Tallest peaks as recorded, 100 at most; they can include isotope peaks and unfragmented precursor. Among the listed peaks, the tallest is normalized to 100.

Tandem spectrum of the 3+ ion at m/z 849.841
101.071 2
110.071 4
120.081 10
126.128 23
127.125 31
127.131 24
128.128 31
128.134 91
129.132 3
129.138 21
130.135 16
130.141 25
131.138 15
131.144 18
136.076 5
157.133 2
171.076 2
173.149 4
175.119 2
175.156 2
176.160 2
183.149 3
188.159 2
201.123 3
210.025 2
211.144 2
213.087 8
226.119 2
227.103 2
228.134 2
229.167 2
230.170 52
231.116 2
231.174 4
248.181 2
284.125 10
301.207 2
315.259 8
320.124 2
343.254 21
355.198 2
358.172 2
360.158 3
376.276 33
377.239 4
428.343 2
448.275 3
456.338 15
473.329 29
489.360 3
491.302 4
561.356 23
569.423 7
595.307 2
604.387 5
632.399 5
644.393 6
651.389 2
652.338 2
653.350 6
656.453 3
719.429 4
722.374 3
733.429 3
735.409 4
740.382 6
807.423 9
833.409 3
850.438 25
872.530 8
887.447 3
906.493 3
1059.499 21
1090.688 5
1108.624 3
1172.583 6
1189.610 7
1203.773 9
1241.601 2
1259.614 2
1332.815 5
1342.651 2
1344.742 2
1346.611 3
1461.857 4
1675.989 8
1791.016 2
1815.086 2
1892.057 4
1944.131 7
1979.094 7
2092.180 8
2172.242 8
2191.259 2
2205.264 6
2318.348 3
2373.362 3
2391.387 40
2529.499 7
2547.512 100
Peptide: (+229.16)-LILSTDTLEELK(+229.16)EIDK(+229.16) (99%)
Formula: C106[13C]12H202N21[15N]3O36
Explained intensity: 66%
Cleavages seen: 14 of 15
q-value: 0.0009
Observed mass: 2546.501 Da
Residues the ladder does not order: T7-L8
Matched peaks:
376.276 y(1)
491.302 y(2)
604.387 y(3)
733.429 y(4)
1090.688 y(5)
1203.773 y(6)
1332.815 y(7)
1461.857 y(8)
1675.989 y(10)
1791.016 y(11)
1892.057 y(12)
1979.094 y(13)
2092.180 y(14)
2205.264 y(15)
343.254 b(1)
456.338 b(2)
569.423 b(3)
656.453 b(4)
872.530 b(6)
1344.742 b(10)
1815.086 b(12)
1944.131 b(13)
2172.242 b(15)
315.259 a(1)
428.343 a(2)
2547.512 precursor
230.170 whole tag
126.128 reporter
127.125 reporter
127.131 reporter
128.128 reporter
128.134 reporter
129.132 reporter
129.138 reporter
130.135 reporter
130.141 reporter
131.138 reporter
131.144 reporter
231.174 whole tag M+1

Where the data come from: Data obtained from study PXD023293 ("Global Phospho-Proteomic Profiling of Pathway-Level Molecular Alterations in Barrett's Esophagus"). Sample from Homo sapiens. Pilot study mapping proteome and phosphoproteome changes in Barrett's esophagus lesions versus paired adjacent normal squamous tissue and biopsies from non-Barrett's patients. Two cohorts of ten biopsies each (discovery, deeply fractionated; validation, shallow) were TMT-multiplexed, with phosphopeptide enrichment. Recorded for this sample: material: esophageal biopsy; multiplexed: Barrett's esophagus, paired adjacent normal and non-Barrett's control biopsies. The peptides result from digestion with trypsin. Instrument = Q Exactive HF-X. Where isotope peaks gave a fragment's charge, it was converted to its singly charged m/z.